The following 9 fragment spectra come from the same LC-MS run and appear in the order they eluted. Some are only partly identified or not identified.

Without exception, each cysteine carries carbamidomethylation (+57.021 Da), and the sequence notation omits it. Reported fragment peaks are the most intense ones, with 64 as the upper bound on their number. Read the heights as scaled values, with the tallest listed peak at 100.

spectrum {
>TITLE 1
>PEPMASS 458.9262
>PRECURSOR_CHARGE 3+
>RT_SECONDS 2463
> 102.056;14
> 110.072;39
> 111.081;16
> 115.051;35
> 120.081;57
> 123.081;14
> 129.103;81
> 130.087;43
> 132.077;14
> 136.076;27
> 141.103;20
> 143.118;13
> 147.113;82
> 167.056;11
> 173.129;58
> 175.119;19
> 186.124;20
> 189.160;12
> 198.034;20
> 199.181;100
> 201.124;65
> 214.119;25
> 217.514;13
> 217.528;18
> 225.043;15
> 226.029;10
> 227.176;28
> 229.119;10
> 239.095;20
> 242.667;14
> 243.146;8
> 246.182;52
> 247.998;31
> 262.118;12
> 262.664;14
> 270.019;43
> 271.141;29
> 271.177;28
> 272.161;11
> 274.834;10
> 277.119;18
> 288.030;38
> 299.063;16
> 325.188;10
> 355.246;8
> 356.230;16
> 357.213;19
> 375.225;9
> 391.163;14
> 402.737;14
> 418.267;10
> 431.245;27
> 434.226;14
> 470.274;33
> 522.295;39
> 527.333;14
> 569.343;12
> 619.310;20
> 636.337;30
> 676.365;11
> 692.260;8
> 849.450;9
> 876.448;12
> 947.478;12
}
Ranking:
* ILSLAAEK[GG]TADK isolated at M+1	high, 99%
Ions assigned: imm(E) = 102.056; y1-H2O = 129.103; y1-NH3 = 130.087; y1 = 147.113; a2 = 199.181; b2 = 227.176; y4 = 434.226; y5 = 676.365; y7 = 876.448; y8 = 947.478

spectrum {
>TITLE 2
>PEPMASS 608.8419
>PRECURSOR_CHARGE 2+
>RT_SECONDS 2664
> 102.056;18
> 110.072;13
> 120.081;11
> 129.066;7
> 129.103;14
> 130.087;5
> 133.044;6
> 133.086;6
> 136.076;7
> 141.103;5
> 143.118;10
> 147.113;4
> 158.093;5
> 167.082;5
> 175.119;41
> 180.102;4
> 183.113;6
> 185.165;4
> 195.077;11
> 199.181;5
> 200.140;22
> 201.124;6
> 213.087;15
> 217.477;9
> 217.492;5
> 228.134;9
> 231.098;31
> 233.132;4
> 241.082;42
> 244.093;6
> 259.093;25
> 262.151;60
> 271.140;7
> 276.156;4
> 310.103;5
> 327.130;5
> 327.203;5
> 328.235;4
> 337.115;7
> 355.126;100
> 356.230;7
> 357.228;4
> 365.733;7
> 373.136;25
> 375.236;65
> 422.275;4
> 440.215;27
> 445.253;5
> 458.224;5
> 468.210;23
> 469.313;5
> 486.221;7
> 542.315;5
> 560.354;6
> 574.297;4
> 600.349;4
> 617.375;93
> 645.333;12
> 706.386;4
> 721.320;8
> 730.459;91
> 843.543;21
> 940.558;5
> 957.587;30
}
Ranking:
* EENLLK[GG]ISR isolated at M+1	high, 99%
Ions assigned: a1 = 102.056; y1-NH3 = 158.093; y1 = 175.119; int. IS-H2O = 183.113; int. NL-CO = 200.140; int. IS = 201.124; int. NL = 228.134; a2 = 231.098; b2-H2O = 241.082; int. EN = 244.093; b2 = 259.093; y2 = 262.151; int. LK[GG]-CO = 328.235; b3-H2O = 355.126; int. LK[GG] = 356.230; y3-H2O = 357.228; y5++ = 365.733; b3 = 373.136; y3 = 375.236; y6++ = 422.275; a4 = 458.224; b4-H2O = 468.210; int. LLK[GG] = 469.313; b4 = 486.221; y4-NH3 = 600.349; y4 = 617.375; y5 = 730.459; y6 = 843.543; y7-NH3 = 940.558; y7 = 957.587

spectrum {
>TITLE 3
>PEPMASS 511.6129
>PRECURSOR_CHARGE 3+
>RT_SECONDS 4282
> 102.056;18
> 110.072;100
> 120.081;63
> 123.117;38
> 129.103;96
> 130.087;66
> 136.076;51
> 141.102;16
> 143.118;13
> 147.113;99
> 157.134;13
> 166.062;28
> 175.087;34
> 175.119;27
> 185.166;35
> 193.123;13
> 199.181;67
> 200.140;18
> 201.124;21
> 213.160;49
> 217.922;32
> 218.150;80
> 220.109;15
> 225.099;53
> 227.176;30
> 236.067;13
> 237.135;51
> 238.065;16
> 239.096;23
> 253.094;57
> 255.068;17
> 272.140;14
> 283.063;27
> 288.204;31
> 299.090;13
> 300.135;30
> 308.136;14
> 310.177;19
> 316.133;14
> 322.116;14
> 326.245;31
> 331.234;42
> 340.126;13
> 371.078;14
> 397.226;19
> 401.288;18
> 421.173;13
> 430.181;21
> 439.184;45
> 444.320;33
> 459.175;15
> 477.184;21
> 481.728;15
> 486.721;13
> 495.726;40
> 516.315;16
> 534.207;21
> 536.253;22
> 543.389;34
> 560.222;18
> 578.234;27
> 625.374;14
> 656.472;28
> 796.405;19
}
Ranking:
* DHSHTPW[Oxidation]IVIIAK	medium, 70%
Ions assigned: imm(H) = 110.072; y1-H2O = 129.103; y1-NH3 = 130.087; y1 = 147.113; int. IV-CO = 185.166; int. II-CO = 199.181; y2-H2O = 200.140; y2-NH3 = 201.124; int. IV = 213.160; y2 = 218.150; a2 = 225.099; int. II = 227.176; b4++ = 239.096; b2 = 253.094; int. PW[Oxidation]-CO = 272.140; int. PW[Oxidation] = 300.135; b3-H2O = 322.116; int. IVI = 326.245; y3 = 331.234; b3 = 340.126; b7-H2O++ = 430.181; b7++ = 439.184; y4 = 444.320; b4-H2O = 459.175; b4 = 477.184; b8-H2O++ = 486.721; b8++ = 495.726; b9-H2O++ = 536.253; y5 = 543.389; b5-H2O = 560.222; b5 = 578.234; int. PW[Oxidation]IVI = 625.374; y6 = 656.472

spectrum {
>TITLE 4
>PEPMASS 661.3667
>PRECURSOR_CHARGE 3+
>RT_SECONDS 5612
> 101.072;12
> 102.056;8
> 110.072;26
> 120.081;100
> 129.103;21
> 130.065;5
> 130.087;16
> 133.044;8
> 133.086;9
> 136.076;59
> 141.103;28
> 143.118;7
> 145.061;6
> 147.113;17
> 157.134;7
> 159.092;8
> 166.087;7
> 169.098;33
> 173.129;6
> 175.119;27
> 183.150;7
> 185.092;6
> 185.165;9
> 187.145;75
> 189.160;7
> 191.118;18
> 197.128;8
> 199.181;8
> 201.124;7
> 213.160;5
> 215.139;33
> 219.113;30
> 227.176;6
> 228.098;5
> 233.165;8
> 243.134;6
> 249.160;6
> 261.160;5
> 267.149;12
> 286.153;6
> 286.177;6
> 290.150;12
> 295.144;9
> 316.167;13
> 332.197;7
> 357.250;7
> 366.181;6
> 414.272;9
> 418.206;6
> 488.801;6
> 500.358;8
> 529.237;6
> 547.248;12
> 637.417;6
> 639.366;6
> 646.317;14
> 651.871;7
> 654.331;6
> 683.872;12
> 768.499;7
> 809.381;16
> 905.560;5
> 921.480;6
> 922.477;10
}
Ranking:
* PAFFLESVDAHLQIGPLK	high, 99%
Ions assigned: imm(Q) = 101.072; imm(E) = 102.056; imm(H) = 110.072; imm(F) = 120.081; y1-H2O = 129.103; y1-NH3 = 130.087; a2 = 141.103; y1 = 147.113; b2 = 169.098; b3 = 316.167; y3 = 357.250; int. AFF = 366.181; y4 = 414.272; y9++ = 488.801; y12++ = 639.366; y7 = 768.499; y8 = 905.560

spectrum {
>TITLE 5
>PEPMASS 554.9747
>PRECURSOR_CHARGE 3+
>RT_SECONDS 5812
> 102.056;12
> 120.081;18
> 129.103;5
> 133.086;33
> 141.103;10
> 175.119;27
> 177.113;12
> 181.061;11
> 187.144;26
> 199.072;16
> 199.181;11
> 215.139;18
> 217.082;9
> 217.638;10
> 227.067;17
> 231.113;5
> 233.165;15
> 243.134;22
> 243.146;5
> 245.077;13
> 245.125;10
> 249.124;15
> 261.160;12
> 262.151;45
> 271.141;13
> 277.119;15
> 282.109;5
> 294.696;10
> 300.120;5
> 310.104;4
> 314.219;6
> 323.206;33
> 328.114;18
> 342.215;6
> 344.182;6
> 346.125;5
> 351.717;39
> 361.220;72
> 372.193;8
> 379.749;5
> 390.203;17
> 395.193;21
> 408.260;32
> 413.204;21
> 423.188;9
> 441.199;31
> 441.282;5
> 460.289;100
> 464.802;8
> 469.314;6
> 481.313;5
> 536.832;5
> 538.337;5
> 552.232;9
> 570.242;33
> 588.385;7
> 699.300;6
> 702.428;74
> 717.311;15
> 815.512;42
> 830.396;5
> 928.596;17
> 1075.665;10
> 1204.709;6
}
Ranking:
* EDTLQ[Deamidated]FLIK[GG]VVSR	fairly high, 90%
Ions assigned: a1 = 102.056; imm(F) = 120.081; y1 = 175.119; int. TL-CO = 187.144; int. TL = 215.139; a2 = 217.082; b2-H2O = 227.067; int. FL-CO = 233.165; int. LQ[Deamidated] = 243.134; b2 = 245.077; y2-NH3 = 245.125; int. Q[Deamidated]F-CO = 249.124; int. FL = 261.160; y2 = 262.151; int. Q[Deamidated]F = 277.119; int. K[GG]V-CO = 314.219; b3-H2O = 328.114; int. K[GG]V = 342.215; int. TLQ[Deamidated] = 344.182; b3 = 346.125; y5++ = 351.717; y3 = 361.220; int. LQ[Deamidated]F = 390.203; y6++ = 408.260; b4-H2O = 441.199; int. K[GG]VV = 441.282; y4 = 460.289; y7++ = 464.802; int. LIK[GG] = 469.314; y8++ = 538.337; b5-H2O = 570.242; y5 = 702.428; b6-H2O = 717.311; y6 = 815.512; b7-H2O = 830.396; y7 = 928.596; y8 = 1075.665; y9 = 1204.709

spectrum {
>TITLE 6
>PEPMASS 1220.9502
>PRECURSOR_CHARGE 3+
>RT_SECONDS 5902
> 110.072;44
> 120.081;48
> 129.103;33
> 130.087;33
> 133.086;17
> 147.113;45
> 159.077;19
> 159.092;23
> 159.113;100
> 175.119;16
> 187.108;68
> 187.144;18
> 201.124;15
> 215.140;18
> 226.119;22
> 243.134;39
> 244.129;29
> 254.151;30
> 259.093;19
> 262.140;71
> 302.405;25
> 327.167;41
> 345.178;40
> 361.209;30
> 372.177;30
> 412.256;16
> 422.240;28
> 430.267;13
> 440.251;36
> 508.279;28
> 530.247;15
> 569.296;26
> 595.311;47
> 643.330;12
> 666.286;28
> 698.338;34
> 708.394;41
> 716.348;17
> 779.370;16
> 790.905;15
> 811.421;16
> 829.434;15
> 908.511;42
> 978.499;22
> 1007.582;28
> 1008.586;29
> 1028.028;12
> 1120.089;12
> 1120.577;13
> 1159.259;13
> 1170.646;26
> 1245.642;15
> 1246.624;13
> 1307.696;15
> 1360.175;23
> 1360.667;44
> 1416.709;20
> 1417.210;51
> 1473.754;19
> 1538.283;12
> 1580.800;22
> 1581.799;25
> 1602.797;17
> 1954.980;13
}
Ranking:
* SVGTLEEIIDDNHAIVSTSVGSEHYVSILSFVDK	high, 99%
Ions assigned: imm(H) = 110.072; imm(F) = 120.081; y1-H2O = 129.103; y1-NH3 = 130.087; y1 = 147.113; int. GT = 159.077; a2 = 159.113; b2 = 187.108; int. TL-CO = 187.144; int. SI = 201.124; int. TL = 215.140; b3-H2O = 226.119; int. LE = 243.134; b3 = 244.129; int. EE = 259.093; y2 = 262.140; b4-H2O = 327.167; b4 = 345.178; y3 = 361.209; int. LEE = 372.177; b5-H2O = 440.251; y4 = 508.279; b6-H2O = 569.296; y5 = 595.311; b7-H2O = 698.338; y6 = 708.394; b7 = 716.348; y14++ = 790.905; b8-H2O = 811.421; b8 = 829.434; y8 = 908.511; y9 = 1007.582; y9 M+1 = 1008.586; y10 = 1170.646; y11 = 1307.696; y25++ = 1360.175; y25++ M+1 = 1360.667; y26++ = 1416.709; y26++ M+1 = 1417.210; y14 = 1580.800; y14 M+1 = 1581.799; y18 = 1954.980

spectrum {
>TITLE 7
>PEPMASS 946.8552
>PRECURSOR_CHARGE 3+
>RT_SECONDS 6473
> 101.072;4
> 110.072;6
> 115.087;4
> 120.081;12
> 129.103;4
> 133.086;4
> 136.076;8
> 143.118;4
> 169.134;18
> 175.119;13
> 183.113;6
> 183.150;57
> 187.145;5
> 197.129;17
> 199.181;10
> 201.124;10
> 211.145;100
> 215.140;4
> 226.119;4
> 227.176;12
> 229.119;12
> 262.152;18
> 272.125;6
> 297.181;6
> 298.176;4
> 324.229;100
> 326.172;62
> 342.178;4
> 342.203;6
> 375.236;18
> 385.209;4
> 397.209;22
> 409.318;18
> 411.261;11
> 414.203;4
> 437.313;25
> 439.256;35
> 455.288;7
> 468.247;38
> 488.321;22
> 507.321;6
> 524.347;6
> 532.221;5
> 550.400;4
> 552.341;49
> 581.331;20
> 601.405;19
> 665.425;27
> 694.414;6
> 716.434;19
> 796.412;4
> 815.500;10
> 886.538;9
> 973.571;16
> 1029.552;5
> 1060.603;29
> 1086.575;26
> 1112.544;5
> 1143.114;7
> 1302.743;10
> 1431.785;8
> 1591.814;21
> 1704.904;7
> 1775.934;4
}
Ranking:
* LDPLLLPVEAAICEK[GG]SSAVDILLSR isolated at M+2	high, 99%
Ions assigned: int. PV-CO = 169.134; y1 = 175.119; int. PL-CO = 183.150; int. PV = 197.129; int. LL-CO = 199.181; a2 = 201.124; int. PL = 211.145; int. LL = 227.176; b2 = 229.119; y2 = 262.152; int. EAA = 272.125; a3 = 298.176; int. PLL = 324.229; b3 = 326.172; int. DIL = 342.203; y3 = 375.236; int. EAAI = 385.209; int. PVEA = 397.209; a4 = 411.261; int. PLLL = 437.313; b4 = 439.256; int. DILL = 455.288; int. PVEAA = 468.247; y4 = 488.321; a5 = 524.347; int. CEK[GG] = 532.221; b5 = 552.341; int. PVEAAI = 581.331; y5 = 601.405; b6 = 665.425; y6 = 716.434; y13++ = 796.412; y7 = 815.500; y8 = 886.538; y9 = 973.571; y10 = 1060.603; y19++ = 1086.575; y20++ = 1143.114; y11 = 1302.743; y12 = 1431.785; y13 = 1591.814; y14 = 1704.904; y15 = 1775.934

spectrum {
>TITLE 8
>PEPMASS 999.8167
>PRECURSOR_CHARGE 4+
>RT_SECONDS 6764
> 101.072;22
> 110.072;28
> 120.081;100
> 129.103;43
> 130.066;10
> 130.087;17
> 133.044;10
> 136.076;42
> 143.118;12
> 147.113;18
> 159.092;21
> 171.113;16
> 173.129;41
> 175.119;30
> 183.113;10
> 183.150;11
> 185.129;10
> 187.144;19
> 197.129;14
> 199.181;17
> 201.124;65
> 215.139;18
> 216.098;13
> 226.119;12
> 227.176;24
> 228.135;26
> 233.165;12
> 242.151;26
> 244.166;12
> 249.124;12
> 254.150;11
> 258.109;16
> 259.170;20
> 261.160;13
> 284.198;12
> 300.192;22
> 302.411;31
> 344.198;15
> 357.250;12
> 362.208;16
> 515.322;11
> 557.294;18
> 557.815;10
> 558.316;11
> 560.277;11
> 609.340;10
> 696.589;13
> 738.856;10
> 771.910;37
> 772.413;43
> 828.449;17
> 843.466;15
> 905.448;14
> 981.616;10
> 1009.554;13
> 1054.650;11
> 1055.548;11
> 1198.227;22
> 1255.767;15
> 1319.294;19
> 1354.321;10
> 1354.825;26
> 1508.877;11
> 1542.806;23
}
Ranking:
* SLVQESTGGNSQVAGAISSLFILLIIVKLGELFHDLPK isolated at M+2	fairly high, 85%
Ions assigned: imm(Q) = 101.072; imm(H) = 110.072; imm(F) = 120.081; y1-H2O = 129.103; y1-NH3 = 130.087; y1 = 147.113; a2 = 173.129; b2-H2O = 183.113; b2 = 201.124; int. TGG = 216.098; int. VAG = 228.135; int. GAI = 242.151; y2 = 244.166; b3 = 300.192; y3 = 357.250; b5 = 557.294; y5 = 609.340; y18++ = 1054.650; y9 = 1055.548; y21++ = 1198.227; y25++ = 1354.321; y25++ M+1 = 1354.825; y13 = 1508.877

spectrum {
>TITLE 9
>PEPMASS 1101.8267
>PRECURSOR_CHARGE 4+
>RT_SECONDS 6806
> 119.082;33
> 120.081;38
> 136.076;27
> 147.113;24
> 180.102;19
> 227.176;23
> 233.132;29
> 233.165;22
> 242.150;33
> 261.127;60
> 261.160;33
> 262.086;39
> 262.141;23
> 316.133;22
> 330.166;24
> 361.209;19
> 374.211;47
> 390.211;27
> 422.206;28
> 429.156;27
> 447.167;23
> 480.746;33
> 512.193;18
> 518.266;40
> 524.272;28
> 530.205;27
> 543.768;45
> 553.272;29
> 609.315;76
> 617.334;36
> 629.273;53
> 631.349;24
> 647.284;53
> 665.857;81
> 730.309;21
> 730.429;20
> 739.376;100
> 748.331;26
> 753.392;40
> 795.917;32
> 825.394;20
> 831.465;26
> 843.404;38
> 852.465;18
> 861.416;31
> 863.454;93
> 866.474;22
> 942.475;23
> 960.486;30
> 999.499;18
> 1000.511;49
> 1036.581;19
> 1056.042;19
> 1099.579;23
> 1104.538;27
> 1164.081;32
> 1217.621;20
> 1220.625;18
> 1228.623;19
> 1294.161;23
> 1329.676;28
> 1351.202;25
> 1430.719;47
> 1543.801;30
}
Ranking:
* TCGGATVTIVSGLLM[Oxidation]LLLFLSELQYYLTTEVHPELYVDK isolated at M+1	high, 99%
Ions assigned: imm(F) = 120.081; imm(Y) = 136.076; y1 = 147.113; int. LL = 227.176; int. LM[Oxidation]-CO = 233.132; int. LF-CO = 233.165; int. LQ = 242.150; int. LM[Oxidation] = 261.127; int. LF = 261.160; b2 = 262.086; y2 = 262.141; int. LSE = 330.166; y3 = 361.209; int. LLM[Oxidation] = 374.211; b5-H2O = 429.156; b5 = 447.167; y4 = 524.272; b6-H2O = 530.205; b7-H2O = 629.273; b7 = 647.284; b8 = 748.331; b9-H2O = 843.404; b9 = 861.416; y7 = 863.454; b10-H2O = 942.475; b10 = 960.486; y16++ = 999.499; y8 = 1000.511; y17++ = 1056.042; y9 = 1099.579; b12 = 1104.538; y19++ = 1164.081; b13 = 1217.621; y20++ = 1220.625; y10 = 1228.623; y21++ = 1294.161; y11 = 1329.676; y12 = 1430.719; y13 = 1543.801

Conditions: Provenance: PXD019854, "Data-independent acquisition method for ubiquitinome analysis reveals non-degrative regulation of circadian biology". Material from Homo sapiens was analysed. Lysis in SDC buffer, reduction/alkylation, trypsin/LysC digestion; basic reversed-phase fractionation into 96 fractions concatenated into pools; K-ε-GG antibody diGly enrichment; nanoLC (50 cm C18) on Q Exactive HF-X, DDA Top12 HCD for library. Experimental condition: strain: U2OS; material: cells; treatment: MG132 (proteasome inhibitor); dose: 10 µM; time: 4 h; medium: DMEM with 10% fetal bovine serum; extract: diGly (K-ε-GG) antibody enrichment; fraction: pool P2. Proteins were cut into peptides with trypsin. Which fragmentation method? HCD.